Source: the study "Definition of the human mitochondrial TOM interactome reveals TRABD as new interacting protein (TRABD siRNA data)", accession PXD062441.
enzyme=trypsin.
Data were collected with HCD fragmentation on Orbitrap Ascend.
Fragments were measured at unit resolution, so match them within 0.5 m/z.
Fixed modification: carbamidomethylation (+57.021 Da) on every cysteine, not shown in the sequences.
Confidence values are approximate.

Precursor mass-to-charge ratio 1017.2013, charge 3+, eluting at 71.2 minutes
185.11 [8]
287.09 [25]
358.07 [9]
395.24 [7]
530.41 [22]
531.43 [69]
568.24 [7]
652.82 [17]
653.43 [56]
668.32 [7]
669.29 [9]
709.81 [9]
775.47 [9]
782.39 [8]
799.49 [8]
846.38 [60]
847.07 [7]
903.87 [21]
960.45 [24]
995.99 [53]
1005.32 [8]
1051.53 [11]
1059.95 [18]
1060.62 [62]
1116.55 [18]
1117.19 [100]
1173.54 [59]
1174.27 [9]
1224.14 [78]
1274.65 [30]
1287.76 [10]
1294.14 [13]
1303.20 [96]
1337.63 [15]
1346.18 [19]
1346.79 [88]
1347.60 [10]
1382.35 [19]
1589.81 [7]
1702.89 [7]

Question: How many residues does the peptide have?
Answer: Peptide length = 28 residues.

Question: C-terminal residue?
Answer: Arginine, written R.

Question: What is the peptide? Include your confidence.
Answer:
  DGNASGTTLLEALDCILPPTR(+10.01)PTDK(+8.01)PLR(+10.01), probability 0.99

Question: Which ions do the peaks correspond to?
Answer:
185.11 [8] [y1]
287.09 [25] [b3]
358.07 [9] [b4]
395.24 [7] [y3]
530.41 [22] [b11++]
531.43 [69] [y4]
568.24 [7] [n/a]
652.82 [17] [n/a]
653.43 [56] [y11++]
668.32 [7] [n/a]
669.29 [9] [n/a]
709.81 [9] [y12++]
775.47 [9] [n/a]
782.39 [8] [n/a]
799.49 [8] [b9-H2O]
846.38 [60] [y14++]
847.07 [7] [n/a]
903.87 [21] [y15++]
960.45 [24] [y16++]
995.99 [53] [y17++]
1005.32 [8] [n/a]
1051.53 [11] [y18-H2O++]
1059.95 [18] [n/a]
1060.62 [62] [y18++]
1116.55 [18] [n/a]
1117.19 [100] [y19++]
1173.54 [59] [y20++]
1174.27 [9] [n/a]
1224.14 [78] [y21++]
1274.65 [30] [y22++]
1287.76 [10] [y11-H2O]
1294.14 [13] [n/a]
1303.20 [96] [y23++]
1337.63 [15] [n/a]
1346.18 [19] [n/a]
1346.79 [88] [y24++]
1347.60 [10] [n/a]
1382.35 [19] [y25++]
1589.81 [7] [n/a]
1702.89 [7] [n/a]

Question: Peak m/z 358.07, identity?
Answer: Assignment for m/z 358.07: b4, i.e. the first 4 residues (DGNA), charge 1+.

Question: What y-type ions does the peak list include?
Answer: y1, y3, y4, y11, y12, y14, y15, y16, y17, y18, y19, y20, y21, y22, y23, y24 and y25.

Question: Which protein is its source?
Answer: Elongation factor 1-alpha 1 (EEF1A1, P68104), residues 220 to 247 (not unique: other genes encoding it, 1).